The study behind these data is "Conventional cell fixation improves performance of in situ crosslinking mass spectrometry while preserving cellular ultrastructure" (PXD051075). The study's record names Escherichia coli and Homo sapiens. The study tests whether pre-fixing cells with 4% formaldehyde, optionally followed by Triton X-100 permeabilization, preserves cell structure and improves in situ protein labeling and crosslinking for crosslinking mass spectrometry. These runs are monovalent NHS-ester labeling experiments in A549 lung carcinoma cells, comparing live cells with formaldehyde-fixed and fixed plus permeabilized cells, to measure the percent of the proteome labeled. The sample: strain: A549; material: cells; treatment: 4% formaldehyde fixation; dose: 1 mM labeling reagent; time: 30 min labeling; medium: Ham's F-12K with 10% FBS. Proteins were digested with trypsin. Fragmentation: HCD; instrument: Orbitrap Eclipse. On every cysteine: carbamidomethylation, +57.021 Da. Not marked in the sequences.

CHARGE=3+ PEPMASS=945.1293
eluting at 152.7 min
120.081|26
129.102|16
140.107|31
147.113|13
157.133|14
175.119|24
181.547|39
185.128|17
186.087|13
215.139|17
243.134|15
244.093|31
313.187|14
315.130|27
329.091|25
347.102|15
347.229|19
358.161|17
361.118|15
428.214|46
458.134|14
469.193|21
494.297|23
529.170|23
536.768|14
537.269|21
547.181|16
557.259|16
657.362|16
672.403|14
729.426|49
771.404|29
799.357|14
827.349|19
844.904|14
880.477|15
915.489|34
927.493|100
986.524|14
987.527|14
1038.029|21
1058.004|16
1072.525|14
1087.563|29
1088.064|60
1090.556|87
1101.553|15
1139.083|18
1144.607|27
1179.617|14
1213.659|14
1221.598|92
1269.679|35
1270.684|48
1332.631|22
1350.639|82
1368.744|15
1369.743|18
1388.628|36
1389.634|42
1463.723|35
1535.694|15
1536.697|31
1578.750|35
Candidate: AK[+56.0262]TGGTVSDQALLFGDDDAGEGPSSLIR
Probability correct: 30%
Alternative assignments: something else, probability 70%
Explained peaks:
120.081|26 Imm-F
129.102|16 ?
140.107|31 ?
147.113|13 ?
157.133|14 ?
175.119|24 y1
181.547|39 ?
185.128|17 ?
186.087|13 ?
215.139|17 ?
243.134|15 ?
244.093|31 ?
313.187|14 ?
315.130|27 ?
329.091|25 ?
347.102|15 ?
347.229|19 ?
358.161|17 ?
361.118|15 ?
428.214|46 b9-H2O++
458.134|14 ?
469.193|21 ?
494.297|23 ?
529.170|23 ?
536.768|14 b11++
537.269|21 ?
547.181|16 ?
557.259|16 ?
657.362|16 ?
672.403|14 y6
729.426|49 y7
771.404|29 ?
799.357|14 ?
827.349|19 ?
844.904|14 ?
880.477|15 ?
915.489|34 y9
927.493|100 ?
986.524|14 y10
987.527|14 y10 isotope
1038.029|21 ?
1058.004|16 ?
1072.525|14 b11
1087.563|29 ?
1088.064|60 ?
1090.556|87 ?
1101.553|15 y11
1139.083|18 ?
1144.607|27 ?
1179.617|14 ?
1213.659|14 ?
1221.598|92 ?
1269.679|35 ?
1270.684|48 ?
1332.631|22 ?
1350.639|82 ?
1368.744|15 ?
1369.743|18 ?
1388.628|36 y14
1389.634|42 y14 isotope
1463.723|35 ?
1535.694|15 y15
1536.697|31 ?
1578.750|35 ?